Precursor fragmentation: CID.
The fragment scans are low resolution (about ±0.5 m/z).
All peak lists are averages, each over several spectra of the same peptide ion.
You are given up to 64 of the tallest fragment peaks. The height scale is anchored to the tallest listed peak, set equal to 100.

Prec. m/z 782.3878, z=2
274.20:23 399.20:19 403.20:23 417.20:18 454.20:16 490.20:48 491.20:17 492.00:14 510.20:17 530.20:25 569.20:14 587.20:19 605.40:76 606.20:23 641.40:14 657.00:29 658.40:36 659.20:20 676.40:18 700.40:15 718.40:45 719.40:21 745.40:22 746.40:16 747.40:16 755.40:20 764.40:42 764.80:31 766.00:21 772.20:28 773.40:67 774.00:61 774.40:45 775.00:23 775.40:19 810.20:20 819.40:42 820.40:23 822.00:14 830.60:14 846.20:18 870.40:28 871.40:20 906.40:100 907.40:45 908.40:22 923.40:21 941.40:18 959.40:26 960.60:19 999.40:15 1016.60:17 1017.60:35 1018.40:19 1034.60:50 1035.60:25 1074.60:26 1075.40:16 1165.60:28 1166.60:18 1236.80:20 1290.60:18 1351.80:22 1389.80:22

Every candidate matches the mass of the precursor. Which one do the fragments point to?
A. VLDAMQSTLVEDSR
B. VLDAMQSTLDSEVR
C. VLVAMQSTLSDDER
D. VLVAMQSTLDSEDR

VLDAMQSTLDSEVR, listed as B. Matching the b and y ions to the spectrum gives 17 for A, 22 for B, 4 for C and 4 for D.

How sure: secure
Marked peaks: 274.20: y2 | 403.20: y3 | 490.20: y4 | 605.40: y5 | 718.40: y6 | 819.40: y7 | 906.40: y8 | 1034.60: y9 | 1165.60: y10 | 1236.80: y11 | 1351.80: y12 | 676.40: y12++ | 399.20: b4 | 530.20: b5 | 658.40: b6 | 745.40: b7 | 959.40: b9 | 1074.60: b10 | 1290.60: b12 | 1389.80: b13 | 587.20: y5-H2O | 700.40: y6-H2O | 1016.60: y9-H2O | 641.40: b6-NH3 | 941.40: b9-H2O | 773.40: precursor-H2O++ | 491.20: y4 M+1 | 719.40: y6 M+1 | 820.40: y7 M+1 | 907.40: y8 M+1 | 960.60: b9 M+1 | 1035.60: y9 M+1 | 1075.40: b10 M+1 | 1166.60: y10 M+1